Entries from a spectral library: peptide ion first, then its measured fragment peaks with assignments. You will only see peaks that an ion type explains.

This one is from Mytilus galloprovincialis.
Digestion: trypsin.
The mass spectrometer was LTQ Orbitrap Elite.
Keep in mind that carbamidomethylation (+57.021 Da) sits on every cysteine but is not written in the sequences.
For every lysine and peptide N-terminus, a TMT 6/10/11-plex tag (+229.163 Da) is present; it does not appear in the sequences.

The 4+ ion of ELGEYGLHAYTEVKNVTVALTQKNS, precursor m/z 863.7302
BEGIN PEAKS
110.07/100 <Imm-H>
136.08/24 <Imm-Y>
209.10/11 <int HA>
230.17/65 <cleaved tag>
359.21/16 <b1>
472.30/10 <b2>
564.80/12 <b8^2>
577.35/12 <y3>
658.36/45 <b4>
705.41/9 <y4>
793.43/10 <a5>
806.45/22 <y5>
821.43/19 <b5>
878.45/99 <b6>
919.54/11 <y6>
963.54/24 <a7>
990.57/10 <y7>
991.53/88 <b7>
1089.64/8 <y8>
1190.68/12 <y9>
END PEAKS
Match probability: 99%